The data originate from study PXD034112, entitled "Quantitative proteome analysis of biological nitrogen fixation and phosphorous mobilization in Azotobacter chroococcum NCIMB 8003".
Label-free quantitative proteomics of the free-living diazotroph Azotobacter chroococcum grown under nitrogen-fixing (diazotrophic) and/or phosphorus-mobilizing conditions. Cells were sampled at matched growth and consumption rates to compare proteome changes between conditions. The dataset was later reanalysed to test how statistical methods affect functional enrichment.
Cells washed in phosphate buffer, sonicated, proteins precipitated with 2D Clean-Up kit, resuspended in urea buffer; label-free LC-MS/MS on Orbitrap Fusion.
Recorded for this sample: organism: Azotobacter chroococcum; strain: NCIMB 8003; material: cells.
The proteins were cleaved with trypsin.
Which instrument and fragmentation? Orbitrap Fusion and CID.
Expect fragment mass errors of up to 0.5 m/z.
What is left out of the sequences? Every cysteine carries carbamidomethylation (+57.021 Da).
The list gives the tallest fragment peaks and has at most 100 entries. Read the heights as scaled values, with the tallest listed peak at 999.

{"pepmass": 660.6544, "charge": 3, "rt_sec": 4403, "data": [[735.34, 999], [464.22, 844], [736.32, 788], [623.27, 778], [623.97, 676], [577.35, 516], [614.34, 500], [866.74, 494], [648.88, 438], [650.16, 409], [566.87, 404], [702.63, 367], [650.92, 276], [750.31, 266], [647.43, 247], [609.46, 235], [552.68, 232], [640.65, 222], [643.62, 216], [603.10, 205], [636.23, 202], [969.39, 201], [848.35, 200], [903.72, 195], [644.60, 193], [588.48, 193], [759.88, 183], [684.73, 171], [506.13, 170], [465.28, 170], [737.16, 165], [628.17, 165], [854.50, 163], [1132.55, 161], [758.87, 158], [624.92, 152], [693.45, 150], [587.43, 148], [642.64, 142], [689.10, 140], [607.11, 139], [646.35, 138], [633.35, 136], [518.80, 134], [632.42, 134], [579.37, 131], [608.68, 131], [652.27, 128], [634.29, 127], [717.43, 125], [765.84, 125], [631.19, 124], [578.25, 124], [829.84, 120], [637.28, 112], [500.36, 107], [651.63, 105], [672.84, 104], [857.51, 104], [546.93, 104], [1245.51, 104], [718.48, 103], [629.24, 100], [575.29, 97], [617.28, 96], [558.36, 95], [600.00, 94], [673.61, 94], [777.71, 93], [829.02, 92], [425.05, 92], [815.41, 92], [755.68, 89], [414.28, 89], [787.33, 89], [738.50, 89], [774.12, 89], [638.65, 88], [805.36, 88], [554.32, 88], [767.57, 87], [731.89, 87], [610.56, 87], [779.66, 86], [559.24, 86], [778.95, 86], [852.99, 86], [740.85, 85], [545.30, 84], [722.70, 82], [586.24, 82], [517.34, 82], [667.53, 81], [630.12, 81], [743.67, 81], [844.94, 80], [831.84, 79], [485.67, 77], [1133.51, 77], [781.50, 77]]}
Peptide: TFDSKGFADYLASLCER
Estimated probability: 0.99
Mods: only the fixed ones
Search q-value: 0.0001
Order not fixed by the main ion series: T1-F2, D3-G6, F7-D9, A12-S13, C15-R17
Fragment annotation: 464.22 y3, 465.28 y3 iso1, 485.67 b9++, 566.87 b10++, 577.35 y4, 578.25 y4 iso1, 614.34 b11-H2O++, 623.27 b11++, 636.23 b6, 672.84 y11++, 702.63 b13++, 735.34 y6, 758.87 b14++, 848.35 y7, 866.74 y15++, 969.39 b9, 1132.55 b10, 1133.51 b10 iso1, 1245.51 b11